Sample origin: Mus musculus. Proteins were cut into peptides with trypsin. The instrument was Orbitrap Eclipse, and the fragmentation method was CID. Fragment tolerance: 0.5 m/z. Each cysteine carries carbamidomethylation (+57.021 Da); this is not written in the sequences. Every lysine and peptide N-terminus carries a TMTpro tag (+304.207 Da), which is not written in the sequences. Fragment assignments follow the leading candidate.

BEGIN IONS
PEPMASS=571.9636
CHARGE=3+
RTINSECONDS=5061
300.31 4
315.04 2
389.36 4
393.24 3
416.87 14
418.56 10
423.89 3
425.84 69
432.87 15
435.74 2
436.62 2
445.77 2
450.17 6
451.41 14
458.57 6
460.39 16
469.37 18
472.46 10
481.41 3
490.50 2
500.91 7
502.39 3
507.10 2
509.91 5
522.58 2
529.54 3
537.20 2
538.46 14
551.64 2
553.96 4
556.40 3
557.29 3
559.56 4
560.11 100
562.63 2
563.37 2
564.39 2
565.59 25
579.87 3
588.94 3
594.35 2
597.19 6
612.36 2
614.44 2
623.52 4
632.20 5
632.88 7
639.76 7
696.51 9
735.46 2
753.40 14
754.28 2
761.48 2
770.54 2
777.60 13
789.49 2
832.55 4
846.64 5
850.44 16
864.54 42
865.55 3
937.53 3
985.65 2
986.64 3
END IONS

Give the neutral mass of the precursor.
M = (m/z − 1.00728) × 3 = 1712.869 Da.

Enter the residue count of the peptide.
13 amino acid residues.

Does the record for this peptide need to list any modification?
Negative.

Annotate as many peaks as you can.
y3 (451.41); y4 (538.46); y6 (696.51); y7 (753.40); y8 (850.44); y8^2 (425.84); y9 (937.53); y9^2 (469.37); b1 (418.56); b2 (565.59); b4 (777.60); b5 (864.54); b5^2 (432.87); y8-H2O^2 (416.87); y9-H2O^2 (460.39); b5-H2O (846.64); b6-H2O^2 (472.46); y7+i (754.28); b5+i (865.55)

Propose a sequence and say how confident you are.
1. IFPDSPGGTSFER (secure, 99%)

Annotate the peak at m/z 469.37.
That's y9^2 at m/z 469.37, in other words the last 9 residues (SPGGTSFER), charge 2+.

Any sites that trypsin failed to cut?
There are none.